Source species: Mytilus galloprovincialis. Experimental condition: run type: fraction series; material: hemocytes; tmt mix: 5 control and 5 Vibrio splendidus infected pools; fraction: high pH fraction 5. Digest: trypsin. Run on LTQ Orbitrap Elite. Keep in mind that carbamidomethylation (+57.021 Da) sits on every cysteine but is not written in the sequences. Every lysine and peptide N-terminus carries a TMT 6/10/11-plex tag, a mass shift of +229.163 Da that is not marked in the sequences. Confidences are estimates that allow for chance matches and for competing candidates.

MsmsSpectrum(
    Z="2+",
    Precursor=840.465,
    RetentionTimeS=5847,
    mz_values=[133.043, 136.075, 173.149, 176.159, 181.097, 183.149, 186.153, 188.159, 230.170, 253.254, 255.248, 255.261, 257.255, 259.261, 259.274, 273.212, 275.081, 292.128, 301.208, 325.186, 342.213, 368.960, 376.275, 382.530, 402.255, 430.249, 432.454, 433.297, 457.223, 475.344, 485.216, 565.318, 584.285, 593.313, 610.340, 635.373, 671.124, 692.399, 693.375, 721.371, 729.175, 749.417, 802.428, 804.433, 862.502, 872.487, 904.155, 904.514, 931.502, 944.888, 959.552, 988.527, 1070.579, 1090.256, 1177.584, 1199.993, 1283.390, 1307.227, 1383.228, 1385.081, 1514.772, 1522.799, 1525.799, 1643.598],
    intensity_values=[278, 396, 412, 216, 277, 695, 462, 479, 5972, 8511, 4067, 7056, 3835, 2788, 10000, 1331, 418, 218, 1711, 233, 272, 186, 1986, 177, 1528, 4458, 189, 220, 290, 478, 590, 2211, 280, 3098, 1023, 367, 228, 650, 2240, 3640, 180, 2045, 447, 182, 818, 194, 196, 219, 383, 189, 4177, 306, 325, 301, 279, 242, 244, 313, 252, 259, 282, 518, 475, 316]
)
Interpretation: AEYQPLGGCVK - high, 99%
PTMs: only the fixed ones; Elemental formula: C69[13C]8H124N16[15N]2O21S; Monoisotopic mass: 1678.9118 Da; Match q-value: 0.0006; From protein: Actin-interacting protein 1 (MGAL_10B076930, A0A8B6HDB4); Residues: 97-107; Taxon: Mytilus galloprovincialis
Fragment matches:
ion	m/z
imm C(cam)	133.043
imm Y	136.075
whole tag	230.170
a1	273.212
int. GGC	275.081
b1	301.208
int. PLGG	325.186
y1	376.275
a2	402.255
b2	430.249
y2	475.344
int. PLGGC	485.216
a3	565.318
int. PLGGCV	584.285
b3	593.313
y3	635.373
y4	692.399
a4	693.375
b4	721.371
y5	749.417
y6	862.502
b6	931.502
y7	959.552
b7	988.527
y8-NH3	1070.579